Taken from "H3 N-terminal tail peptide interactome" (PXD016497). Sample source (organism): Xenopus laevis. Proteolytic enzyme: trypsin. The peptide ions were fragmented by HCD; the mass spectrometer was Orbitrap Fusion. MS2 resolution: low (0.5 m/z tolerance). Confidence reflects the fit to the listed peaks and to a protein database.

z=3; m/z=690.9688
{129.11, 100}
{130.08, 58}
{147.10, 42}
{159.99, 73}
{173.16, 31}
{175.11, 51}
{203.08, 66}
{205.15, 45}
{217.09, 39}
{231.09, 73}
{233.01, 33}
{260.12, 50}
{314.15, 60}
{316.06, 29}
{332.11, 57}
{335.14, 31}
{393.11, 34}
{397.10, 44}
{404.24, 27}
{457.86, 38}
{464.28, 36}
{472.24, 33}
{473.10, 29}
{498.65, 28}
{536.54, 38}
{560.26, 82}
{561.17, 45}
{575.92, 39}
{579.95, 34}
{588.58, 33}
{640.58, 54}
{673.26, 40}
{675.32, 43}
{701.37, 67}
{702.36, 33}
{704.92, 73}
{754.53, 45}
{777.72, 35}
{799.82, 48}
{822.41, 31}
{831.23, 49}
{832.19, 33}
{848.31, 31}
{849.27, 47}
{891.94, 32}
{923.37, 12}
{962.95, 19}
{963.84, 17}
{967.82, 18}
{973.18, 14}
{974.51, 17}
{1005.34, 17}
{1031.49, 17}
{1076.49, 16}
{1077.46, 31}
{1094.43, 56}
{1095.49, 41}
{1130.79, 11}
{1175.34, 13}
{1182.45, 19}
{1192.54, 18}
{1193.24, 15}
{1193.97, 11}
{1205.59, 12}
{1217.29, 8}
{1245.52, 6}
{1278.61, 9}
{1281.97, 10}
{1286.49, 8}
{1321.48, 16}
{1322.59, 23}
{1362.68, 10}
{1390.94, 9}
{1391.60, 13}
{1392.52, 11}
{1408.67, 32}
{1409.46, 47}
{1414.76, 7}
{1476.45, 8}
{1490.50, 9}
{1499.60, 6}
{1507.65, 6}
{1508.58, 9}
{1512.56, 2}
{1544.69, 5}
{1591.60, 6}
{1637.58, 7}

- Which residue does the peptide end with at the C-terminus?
  Lysine (K)

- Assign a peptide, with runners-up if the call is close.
  MTTETVSEDDNFGTAHSTK
Assignment confidence: almost certain, 99%
Alternatives: nothing close

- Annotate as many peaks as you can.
    129.11 y1-H2O
  147.10 y1
  205.15 a2
  233.01 b2
  335.14 y3
  472.24 y4
  701.37 y7
  702.36 y7 isotope
  704.92 y13++
  754.53 y14++
  848.31 y8
  962.95 b18++
  1077.46 y10
  1192.54 y11
  1321.48 y12
  1391.60 y13-NH3
  1392.52 y13-NH3 isotope
  1408.67 y13
  1507.65 y14
  1591.60 y15-NH3

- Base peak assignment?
  That peak, m/z 129.11, is y1-H2O: the last residue (K), charge 1+ after loss of water.

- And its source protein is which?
  EIF-2-alpha kinase activator GCN1-like (gcn1.S, A0A8J0UA78), residues 1850 to 1868 (shared; other genes: 1).

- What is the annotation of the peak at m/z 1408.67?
  The peak at m/z 1408.67 comes from y13, that is, the last 13 residues (SEDDNFGTAHSTK), charge 1+.